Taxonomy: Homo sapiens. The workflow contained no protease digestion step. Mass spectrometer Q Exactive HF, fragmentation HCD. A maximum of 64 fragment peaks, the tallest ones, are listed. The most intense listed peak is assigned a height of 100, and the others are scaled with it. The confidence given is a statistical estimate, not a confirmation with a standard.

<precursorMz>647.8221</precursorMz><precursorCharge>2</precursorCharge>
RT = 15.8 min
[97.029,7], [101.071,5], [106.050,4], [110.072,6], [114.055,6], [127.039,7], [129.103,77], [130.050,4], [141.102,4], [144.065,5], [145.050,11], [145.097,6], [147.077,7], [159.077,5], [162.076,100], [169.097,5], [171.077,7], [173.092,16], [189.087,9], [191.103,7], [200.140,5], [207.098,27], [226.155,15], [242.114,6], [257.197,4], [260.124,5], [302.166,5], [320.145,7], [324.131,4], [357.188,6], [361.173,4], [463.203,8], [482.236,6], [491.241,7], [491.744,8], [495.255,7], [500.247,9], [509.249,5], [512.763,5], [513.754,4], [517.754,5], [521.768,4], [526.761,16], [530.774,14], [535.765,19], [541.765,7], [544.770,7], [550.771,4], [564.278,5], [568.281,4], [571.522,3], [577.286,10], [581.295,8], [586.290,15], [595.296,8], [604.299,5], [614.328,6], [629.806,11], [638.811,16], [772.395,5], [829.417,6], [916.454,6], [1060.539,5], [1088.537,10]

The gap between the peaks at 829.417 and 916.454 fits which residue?
Difference 87.037, in line with serine (S) (residue mass 87.032).

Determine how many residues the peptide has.
It has 13 residues.

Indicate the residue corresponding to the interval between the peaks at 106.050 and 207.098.
It works out to 101.048, which fits threonine (T) (residue mass 101.048).

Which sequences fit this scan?
(ac)-ASRKEGTGSTATS
Estimated confidence: fairly confident, 90%

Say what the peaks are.
106.050 -> y1; 207.098 -> y2; 114.055 -> b1; 357.188 -> b3; 614.328 -> b5; 772.395 -> b7; 829.417 -> b8; 916.454 -> b9; 509.249 -> b10 2+; 1088.537 -> b11; 544.770 -> b11 2+; 595.296 -> b12 2+; 189.087 -> y2-H2O; 260.124 -> y3-H2O; 361.173 -> y4-H2O; 500.247 -> b10-H2O 2+; 535.765 -> b11-H2O 2+; 586.290 -> b12-H2O 2+; 173.092 -> a2; 1060.539 -> a11; 638.811 -> prec-H2O 2+

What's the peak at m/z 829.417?
The annotation at m/z 829.417 is b8, which stands for the first 8 residues (ASRKEGTG), charge 1+.

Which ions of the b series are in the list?
b1, b3, b5, b7, b8, b9, b10, b11 and b12.